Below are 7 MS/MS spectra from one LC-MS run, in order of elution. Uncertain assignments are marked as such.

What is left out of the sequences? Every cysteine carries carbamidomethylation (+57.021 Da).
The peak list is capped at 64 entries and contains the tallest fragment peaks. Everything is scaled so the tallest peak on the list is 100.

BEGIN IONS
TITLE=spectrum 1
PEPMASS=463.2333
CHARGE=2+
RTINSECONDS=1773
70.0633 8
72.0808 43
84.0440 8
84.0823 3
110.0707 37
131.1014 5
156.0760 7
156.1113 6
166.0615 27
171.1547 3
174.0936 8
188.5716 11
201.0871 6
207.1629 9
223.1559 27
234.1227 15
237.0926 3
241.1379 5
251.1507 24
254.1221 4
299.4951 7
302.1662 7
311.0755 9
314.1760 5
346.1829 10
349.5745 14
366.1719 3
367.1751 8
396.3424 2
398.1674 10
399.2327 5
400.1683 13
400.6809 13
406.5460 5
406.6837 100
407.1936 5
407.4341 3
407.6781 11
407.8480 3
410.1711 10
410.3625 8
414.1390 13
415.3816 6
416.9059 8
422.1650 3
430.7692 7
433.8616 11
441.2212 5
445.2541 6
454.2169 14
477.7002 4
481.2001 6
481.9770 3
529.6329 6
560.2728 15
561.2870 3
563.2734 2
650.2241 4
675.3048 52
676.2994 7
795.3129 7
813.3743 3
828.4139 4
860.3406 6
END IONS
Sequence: IHDDVNGR
Estimated confidence: 90%
Molecular formula: C37H60N14O14 | Calculated monoisotopic mass: 924.4413 Da | Cleavage: one end was not made by the enzyme
What each peak is: y3 = 346.1829 | y4 = 445.2541 | y5 = 560.2728 | y6 = 675.3048 | y7^2+ = 406.6837 | b2 = 251.1507 | b3 = 366.1719 | b4 = 481.2001 | y7-NH3^2+ = 398.1674 | b6-H2O = 676.2994 | a2 = 223.1559 | p-H2O^2+ = 454.2169 | imm. V = 72.0808 | imm. H = 110.0707

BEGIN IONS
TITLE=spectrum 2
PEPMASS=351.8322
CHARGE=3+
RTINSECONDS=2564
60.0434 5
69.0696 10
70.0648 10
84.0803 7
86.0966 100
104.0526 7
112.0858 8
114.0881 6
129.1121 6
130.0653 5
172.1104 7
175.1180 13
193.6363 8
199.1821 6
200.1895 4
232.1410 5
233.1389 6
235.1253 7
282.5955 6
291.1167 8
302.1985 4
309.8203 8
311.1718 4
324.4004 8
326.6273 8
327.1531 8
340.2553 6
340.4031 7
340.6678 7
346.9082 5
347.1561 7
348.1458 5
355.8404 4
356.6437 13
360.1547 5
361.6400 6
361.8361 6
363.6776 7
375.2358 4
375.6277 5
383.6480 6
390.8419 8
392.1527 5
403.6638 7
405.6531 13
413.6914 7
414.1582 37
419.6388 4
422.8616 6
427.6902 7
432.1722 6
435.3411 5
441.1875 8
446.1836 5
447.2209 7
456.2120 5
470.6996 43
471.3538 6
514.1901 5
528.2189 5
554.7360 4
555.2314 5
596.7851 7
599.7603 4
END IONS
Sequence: IIDAQGWGR with a calcium ion in place of two protons (+37.947 Da); the site is not settled
Estimated confidence: 85%
What each peak is: y1 = 175.1180 | y2 = 232.1410 | y7^2+ = 414.1582 | y8^2+ = 470.6996 | y7-NH3^2+ = 405.6531 | a2 = 199.1821 | imm. L/I = 86.0966 | imm. R-NH3 = 112.0858 | imm. R = 129.1121

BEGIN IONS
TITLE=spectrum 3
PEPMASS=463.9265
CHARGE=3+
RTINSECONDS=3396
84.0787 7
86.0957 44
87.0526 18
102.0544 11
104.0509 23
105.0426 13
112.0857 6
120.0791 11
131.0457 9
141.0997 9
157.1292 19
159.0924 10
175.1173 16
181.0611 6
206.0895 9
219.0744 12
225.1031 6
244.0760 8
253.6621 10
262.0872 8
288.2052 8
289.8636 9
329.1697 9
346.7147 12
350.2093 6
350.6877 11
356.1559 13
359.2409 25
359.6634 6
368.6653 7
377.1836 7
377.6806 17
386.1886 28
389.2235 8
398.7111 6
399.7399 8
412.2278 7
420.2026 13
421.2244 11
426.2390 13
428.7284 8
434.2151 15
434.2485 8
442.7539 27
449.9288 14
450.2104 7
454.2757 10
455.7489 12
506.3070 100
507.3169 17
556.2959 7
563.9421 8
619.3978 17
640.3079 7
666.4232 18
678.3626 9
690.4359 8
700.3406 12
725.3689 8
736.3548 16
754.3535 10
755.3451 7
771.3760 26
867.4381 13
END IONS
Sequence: ERK[Carbamyl]ENALFALR
Estimated confidence: 85%
Molecular formula: C60H100N20O18 | Calculated monoisotopic mass: 1388.7524 Da
What each peak is: y1 = 175.1173 | y2 = 288.2052 | y3 = 359.2409 | y4 = 506.3070 | y4^2+ = 253.6621 | y5 = 619.3978 | y6 = 690.4359 | b5 = 700.3406 | b6 = 771.3760 | b6^2+ = 386.1886 | b6-NH3 = 754.3535 | b6-H2O^2+ = 377.1836 | b6-NH3^2+ = 377.6806 | b7-NH3 = 867.4381 | b7-NH3^2+ = 434.2151 | a1 = 102.0544 | imm. L/I = 86.0957 | imm. R-NH3 = 112.0857 | imm. F = 120.0791

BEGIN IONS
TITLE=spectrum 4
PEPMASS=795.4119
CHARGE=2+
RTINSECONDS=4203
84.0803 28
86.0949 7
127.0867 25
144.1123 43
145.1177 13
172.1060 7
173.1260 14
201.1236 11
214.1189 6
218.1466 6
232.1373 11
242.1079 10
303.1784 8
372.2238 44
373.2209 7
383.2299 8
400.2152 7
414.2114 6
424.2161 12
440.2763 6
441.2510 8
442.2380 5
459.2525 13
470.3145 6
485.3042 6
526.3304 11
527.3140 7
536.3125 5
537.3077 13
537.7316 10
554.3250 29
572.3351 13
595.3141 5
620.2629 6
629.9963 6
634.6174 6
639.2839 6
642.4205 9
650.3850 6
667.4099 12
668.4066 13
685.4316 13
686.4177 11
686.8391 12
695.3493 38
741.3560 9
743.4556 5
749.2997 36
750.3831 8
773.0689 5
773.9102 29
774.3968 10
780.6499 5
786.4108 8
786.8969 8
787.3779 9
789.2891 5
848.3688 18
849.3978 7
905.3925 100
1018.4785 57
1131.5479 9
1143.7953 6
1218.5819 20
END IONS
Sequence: no peptide assigned

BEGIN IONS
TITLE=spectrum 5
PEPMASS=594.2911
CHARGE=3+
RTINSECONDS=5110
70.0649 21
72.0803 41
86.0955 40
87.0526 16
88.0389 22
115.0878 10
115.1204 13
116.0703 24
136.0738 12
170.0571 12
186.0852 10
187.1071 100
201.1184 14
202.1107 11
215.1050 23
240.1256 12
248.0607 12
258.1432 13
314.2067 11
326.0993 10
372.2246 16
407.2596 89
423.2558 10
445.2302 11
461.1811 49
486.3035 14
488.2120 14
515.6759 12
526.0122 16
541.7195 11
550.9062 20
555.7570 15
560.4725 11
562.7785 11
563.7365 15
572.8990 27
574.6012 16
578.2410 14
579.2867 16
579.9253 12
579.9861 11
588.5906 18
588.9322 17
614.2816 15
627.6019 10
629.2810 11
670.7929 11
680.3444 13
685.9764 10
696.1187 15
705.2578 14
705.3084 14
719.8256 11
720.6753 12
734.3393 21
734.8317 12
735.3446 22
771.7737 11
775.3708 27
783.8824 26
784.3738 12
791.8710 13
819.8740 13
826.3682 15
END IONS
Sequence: unassigned

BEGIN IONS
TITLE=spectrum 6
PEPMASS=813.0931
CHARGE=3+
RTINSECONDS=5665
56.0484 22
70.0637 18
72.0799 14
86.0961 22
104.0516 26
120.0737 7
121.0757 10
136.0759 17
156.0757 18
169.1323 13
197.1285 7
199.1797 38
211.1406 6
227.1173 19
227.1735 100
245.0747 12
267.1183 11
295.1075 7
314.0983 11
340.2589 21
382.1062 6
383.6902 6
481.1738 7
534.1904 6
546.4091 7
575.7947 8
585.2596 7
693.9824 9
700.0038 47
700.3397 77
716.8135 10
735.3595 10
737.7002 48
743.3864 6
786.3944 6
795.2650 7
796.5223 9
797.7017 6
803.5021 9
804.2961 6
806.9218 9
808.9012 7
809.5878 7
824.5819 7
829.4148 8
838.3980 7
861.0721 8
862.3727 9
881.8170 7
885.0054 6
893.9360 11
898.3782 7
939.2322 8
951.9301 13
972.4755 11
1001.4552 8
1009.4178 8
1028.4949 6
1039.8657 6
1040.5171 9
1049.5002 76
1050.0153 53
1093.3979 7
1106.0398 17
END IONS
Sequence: ILLPVDESTATSAVLYHASELAH
Estimated confidence: 85%
Molecular formula: C109H173N27O36 | Calculated monoisotopic mass: 2436.2537 Da | Cleavage: one end was not made by the enzyme
What each peak is: y1 = 156.0757 | y2 = 227.1173 | y9 = 1040.5171 | y14^2+ = 735.3595 | y16^2+ = 829.4148 | y17^2+ = 893.9360 | y20^2+ = 1049.5002 | y20^3+ = 700.0038 | y21^2+ = 1106.0398 | y21^3+ = 737.7002 | b2 = 227.1735 | b3 = 340.2589 | a2 = 199.1797 | imm. P = 70.0637 | imm. V = 72.0799 | imm. L/I = 86.0961 | imm. Y = 136.0759 | y20^3+ M+1 = 700.3397

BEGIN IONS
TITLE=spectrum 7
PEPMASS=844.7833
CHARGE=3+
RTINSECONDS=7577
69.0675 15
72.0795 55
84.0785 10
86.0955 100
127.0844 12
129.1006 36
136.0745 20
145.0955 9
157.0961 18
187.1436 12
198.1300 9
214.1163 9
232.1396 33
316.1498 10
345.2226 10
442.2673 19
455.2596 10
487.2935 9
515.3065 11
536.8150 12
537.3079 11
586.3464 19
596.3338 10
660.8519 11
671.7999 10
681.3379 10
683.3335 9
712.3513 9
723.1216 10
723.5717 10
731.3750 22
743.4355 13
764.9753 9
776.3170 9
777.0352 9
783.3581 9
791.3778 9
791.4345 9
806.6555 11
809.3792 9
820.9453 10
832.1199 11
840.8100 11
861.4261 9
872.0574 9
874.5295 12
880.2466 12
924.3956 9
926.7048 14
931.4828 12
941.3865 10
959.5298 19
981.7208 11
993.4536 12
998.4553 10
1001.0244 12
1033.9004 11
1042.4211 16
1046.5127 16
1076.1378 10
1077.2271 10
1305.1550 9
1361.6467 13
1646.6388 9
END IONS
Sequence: FLK[Carbamyl]NITGAAIVSDLDSIEDAALGR
Estimated confidence: 20%
Next best: [Carbamyl]-FLKNITGAAIVSDLDSIEDAALGR [10%]
What each peak is for the leading candidate: y2 = 232.1396 | y3 = 345.2226 | y5 = 487.2935 | y7 = 731.3750 | y9 = 931.4828 | y10 = 1046.5127 | y13 = 1361.6467 | y13^2+ = 681.3379 | b9 = 959.5298 | b10^2+ = 536.8150 | b11^2+ = 586.3464 | internal-SDL = 316.1498 | imm. V = 72.0795 | imm. L/I = 86.0955

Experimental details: Organism(s): Haloferax mediterranei ATCC 33500. Experimental condition: strain: R-4 (ATCC 33500); material: membrane fraction (detergent micelles); genotype: wild type; treatment: anaerobic with 50 mM nitrate (denitrifying); time: 6 days anaerobic incubation; medium: 20% salt water with 0.5% yeast extract; extract: Triton X-100 solubilised membrane proteins; method: reversed-phase peptide LC, positive ESI QTOF, Auto MS/MS. enzyme=trypsin. These are CID spectra.